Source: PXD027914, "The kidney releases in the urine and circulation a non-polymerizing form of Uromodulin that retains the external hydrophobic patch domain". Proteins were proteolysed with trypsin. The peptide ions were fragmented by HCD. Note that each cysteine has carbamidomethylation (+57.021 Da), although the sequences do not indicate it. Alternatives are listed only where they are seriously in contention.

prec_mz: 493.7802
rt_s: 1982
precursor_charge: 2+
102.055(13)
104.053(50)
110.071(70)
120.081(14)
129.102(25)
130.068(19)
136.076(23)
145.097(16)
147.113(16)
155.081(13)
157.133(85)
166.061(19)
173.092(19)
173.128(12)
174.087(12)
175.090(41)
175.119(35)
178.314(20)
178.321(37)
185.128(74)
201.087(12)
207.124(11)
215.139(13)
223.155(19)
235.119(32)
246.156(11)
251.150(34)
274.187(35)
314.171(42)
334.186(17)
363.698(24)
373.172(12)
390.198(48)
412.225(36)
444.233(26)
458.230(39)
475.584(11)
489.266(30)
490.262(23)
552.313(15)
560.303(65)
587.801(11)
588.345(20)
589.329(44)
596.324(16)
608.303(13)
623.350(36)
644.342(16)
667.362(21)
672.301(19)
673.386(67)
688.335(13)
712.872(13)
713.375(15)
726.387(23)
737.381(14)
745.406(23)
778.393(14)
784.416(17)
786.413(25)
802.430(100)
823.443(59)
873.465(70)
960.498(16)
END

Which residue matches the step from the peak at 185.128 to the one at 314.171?
Gap of 129.043 observed, consistent with residue mass 129.043 for glutamate (E).

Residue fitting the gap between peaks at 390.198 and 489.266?
The interval measures 99.068 and matches valine (V), residue mass 99.068.

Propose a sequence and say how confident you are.
LAELAVNEK
Certainty: 99%

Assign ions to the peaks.
  802.430 y7+
  157.133 a2+
  185.128 b2+
  873.465 y8+
  673.386 y6+
  560.303 y5+
  390.198 y3+
  314.171 b3+
  489.266 y4+
  129.102 y1-H2O+
  784.416 y7-H2O+
  147.113 y1+
  102.055 Imm-E
  373.172 y3-NH3+